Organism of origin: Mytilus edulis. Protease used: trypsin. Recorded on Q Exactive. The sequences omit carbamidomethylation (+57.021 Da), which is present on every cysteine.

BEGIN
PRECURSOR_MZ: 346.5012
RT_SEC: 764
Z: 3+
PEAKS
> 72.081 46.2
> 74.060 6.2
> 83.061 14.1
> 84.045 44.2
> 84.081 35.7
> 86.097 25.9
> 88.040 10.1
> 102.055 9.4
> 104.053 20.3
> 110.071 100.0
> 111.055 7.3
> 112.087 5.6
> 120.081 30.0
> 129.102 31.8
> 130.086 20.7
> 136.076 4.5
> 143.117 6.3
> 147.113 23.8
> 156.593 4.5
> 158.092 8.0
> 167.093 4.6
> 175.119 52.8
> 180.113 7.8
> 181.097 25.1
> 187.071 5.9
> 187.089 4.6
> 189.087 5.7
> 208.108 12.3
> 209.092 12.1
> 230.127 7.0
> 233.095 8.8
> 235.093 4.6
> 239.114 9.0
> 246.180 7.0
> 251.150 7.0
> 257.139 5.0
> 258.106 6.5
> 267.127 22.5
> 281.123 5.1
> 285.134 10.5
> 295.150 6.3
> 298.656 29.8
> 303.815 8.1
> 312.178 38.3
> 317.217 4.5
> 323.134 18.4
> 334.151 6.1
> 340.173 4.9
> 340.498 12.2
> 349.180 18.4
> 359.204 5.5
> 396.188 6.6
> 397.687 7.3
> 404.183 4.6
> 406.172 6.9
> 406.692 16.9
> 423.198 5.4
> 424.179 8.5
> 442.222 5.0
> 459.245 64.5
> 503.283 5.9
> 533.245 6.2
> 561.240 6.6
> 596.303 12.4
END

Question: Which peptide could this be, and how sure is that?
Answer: QPDTHFHR
Reliability: 99%

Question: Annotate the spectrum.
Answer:
m/z 110.071: imm. H
m/z 459.245: y3+
m/z 175.119: y1+
m/z 84.045: imm. Q-NH3
m/z 312.178: y2+
m/z 120.081: imm. F
m/z 298.656: y4++
m/z 323.134: b3-H2O+
m/z 349.180: y5++
m/z 406.692: y6++
m/z 596.303: y4+
m/z 208.108: b2-H2O+
m/z 340.498: p-H2O+++
m/z 209.092: b2-NH3+
m/z 285.134: internal HF
m/z 88.040: imm. D
m/z 239.114: internal TH
m/z 424.179: b4-H2O+
m/z 303.815: y7+++
m/z 158.092: y1-NH3+
m/z 397.687: y6-H2O++
m/z 230.127: y3++
m/z 561.240: b5-H2O+
m/z 295.150: y2-NH3+
m/z 74.060: imm. T
m/z 112.087: imm. R-NH3
m/z 281.123: b5-H2O++
m/z 442.222: y3-NH3+
m/z 257.139: internal HF-CO
m/z 340.173: y5-H2O++
m/z 156.593: y2++